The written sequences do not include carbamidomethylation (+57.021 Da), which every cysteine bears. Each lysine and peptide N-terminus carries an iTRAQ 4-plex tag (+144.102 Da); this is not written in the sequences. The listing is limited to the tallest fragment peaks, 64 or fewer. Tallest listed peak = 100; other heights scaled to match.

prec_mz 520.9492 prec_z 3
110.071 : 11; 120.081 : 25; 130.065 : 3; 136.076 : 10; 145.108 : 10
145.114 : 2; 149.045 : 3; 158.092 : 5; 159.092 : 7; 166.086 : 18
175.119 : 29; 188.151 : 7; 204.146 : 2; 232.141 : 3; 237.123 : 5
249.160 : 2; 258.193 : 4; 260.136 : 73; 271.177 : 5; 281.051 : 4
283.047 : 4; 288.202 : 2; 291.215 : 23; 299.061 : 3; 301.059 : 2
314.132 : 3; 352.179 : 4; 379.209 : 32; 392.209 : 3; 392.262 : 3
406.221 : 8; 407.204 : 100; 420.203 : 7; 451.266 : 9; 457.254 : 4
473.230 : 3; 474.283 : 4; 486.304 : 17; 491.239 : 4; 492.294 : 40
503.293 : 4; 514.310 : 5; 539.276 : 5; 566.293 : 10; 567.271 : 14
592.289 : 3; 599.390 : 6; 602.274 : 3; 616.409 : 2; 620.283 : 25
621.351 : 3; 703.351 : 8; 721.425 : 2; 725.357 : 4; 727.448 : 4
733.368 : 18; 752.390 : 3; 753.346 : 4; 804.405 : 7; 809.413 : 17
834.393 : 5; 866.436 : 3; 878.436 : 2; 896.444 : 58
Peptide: IIDLQMHDYLR, firm
PTMs: only the fixed ones; Chemical formula: C67[13C]3H113N18[15N]O19S; Mass error: +0.4 ppm; Share of listed intensity explained: 19%; Cleavages seen: 9 of 10; Source protein: Dynein axonemal heavy chain 2 (Dnah2, P0C6F1); Location: 3445-3455; Protein's organism: Mus musculus; Neutral mass: 1559.826 Da
Matched peaks:
ion	m/z
y1 +R	175.119
y2 +L	288.202
y3 +Y	451.266
y4 +D	566.293
y5 +H	703.351
y5(2+)	352.179
y6 +M	834.393
b1 +I	258.193
b3 +ID	486.304
b4 +L	599.390
b5 +Q	727.448
y1-NH3	158.092
y2-NH3	271.177
immonium H	110.071
immonium Y	136.076
cleaved tag	145.108

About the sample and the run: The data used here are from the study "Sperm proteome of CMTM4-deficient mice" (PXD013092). Species of origin: Mus musculus. Sample details: material: sperm; itraq mix: Cmtm4 knockout and wild type. Peptides were generated by digestion with trypsin. Data were collected on Q Exactive.